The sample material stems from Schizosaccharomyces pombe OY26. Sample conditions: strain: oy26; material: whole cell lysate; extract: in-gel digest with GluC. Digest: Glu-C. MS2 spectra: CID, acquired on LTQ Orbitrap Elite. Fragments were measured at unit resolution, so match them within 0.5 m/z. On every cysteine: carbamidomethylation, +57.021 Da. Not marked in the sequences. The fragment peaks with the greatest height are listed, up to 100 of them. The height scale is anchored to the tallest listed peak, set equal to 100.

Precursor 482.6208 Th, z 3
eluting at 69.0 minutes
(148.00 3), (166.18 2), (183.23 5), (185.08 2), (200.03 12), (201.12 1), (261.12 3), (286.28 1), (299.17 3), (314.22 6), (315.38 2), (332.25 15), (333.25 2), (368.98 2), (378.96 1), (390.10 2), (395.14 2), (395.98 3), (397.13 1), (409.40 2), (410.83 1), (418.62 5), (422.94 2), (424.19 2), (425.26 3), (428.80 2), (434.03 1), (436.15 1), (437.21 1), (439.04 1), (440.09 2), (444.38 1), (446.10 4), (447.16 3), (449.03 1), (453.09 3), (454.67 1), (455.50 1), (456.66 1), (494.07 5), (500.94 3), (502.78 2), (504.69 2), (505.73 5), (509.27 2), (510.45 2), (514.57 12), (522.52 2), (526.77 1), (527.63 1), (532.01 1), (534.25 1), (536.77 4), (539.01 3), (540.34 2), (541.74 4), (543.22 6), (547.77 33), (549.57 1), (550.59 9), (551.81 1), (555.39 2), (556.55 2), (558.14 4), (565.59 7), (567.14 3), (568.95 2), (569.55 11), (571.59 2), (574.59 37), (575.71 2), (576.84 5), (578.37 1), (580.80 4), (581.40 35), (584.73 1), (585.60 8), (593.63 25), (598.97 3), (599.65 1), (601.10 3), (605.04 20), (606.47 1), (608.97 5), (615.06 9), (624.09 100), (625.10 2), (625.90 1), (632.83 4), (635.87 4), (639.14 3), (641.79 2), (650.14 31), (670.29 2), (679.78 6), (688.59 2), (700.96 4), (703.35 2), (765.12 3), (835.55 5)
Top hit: AQVALKPVVHAALE
Posterior probability: 0.99
Modified residues: none
Chemical formula: C66H112N18O18
Monoisotopic mass: 1444.8402 Da
Share of listed intensity explained: 43%
Measured neutral mass: 1444.841 Da
Order not fixed by the main ion series: A1-Q2, L5-K6, P7-A11
Assigned peaks: 624.09 y12²⁺; 574.59 y11²⁺; 650.14 b13²⁺; 593.63 b12²⁺; 332.25 y3; 200.03 b2; 615.06 y12-H2O²⁺; 314.22 y3-H2O; 835.55 y8; 261.12 y2; 539.01 y10²⁺; 299.17 b3; 148.00 y1